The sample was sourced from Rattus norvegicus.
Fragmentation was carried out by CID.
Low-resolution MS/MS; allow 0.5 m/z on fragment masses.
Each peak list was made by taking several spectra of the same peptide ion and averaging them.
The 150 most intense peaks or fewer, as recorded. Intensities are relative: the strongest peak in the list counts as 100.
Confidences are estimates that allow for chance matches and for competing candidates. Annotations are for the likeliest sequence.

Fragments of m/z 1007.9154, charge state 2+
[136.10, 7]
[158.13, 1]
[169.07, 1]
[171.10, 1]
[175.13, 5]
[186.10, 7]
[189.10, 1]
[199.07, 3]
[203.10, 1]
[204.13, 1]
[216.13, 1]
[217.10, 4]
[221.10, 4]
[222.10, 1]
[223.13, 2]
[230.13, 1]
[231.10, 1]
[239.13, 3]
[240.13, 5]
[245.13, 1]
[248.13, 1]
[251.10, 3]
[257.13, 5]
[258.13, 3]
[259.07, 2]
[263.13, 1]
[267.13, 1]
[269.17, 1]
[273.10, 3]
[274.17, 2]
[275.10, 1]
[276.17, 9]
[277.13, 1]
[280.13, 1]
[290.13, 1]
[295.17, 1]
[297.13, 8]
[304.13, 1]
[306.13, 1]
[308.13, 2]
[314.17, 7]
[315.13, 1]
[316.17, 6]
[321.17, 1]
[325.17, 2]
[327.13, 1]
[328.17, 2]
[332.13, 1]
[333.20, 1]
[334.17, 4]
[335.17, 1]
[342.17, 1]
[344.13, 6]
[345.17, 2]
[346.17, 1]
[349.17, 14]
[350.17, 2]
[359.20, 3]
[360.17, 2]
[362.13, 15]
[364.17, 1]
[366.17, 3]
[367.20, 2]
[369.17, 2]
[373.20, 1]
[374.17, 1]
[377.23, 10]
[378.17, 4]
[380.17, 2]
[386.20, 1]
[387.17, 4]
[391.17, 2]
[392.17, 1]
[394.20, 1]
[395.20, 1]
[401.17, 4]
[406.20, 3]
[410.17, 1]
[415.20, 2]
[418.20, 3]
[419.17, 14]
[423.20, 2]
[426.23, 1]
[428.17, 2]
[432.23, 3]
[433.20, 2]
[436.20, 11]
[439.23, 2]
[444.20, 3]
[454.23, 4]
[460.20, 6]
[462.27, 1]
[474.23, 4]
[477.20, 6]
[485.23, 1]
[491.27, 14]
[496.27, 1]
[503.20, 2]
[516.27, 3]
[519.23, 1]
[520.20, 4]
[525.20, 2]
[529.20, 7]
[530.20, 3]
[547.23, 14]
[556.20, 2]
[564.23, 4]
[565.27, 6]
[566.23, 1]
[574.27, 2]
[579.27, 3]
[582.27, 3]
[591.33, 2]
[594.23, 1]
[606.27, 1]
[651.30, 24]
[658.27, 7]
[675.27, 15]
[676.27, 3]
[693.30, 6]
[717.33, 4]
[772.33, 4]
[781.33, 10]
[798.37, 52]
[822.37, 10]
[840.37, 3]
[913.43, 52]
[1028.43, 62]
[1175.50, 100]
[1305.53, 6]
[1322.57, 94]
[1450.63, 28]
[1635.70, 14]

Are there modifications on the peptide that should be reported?
Yes. On the peptide: carbamidomethylation on C12.

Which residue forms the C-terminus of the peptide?
R, that is, arginine.

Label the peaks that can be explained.
136.10 immonium Y; 175.13 y1; 199.07 b2-H2O; 217.10 b2; 276.17 y2; 359.20 y3-H2O; 362.13 b3-H2O; 377.23 y3; 380.17 b3; 419.17 b4-H2O; 474.23 y4-NH3; 491.27 y4; 547.23 b5-H2O; 565.27 b5; 566.23 b5 M+1; 651.30 y5; 675.27 b6-H2O; 693.30 b6; 781.33 y6-NH3; 798.37 y6; 822.37 b7-H2O; 840.37 b7; 913.43 y7; 1028.43 y8; 1175.50 y9; 1305.53 y10-NH3; 1322.57 y10; 1450.63 y11; 1635.70 y13

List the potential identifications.
ESYGQQFFDDFC[+57.0215]NTTR, probability 0.99

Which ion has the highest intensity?
The peak at m/z 1175.50 comes from y9, that is, the last 9 residues (FDDFCNTTR), charge 1+.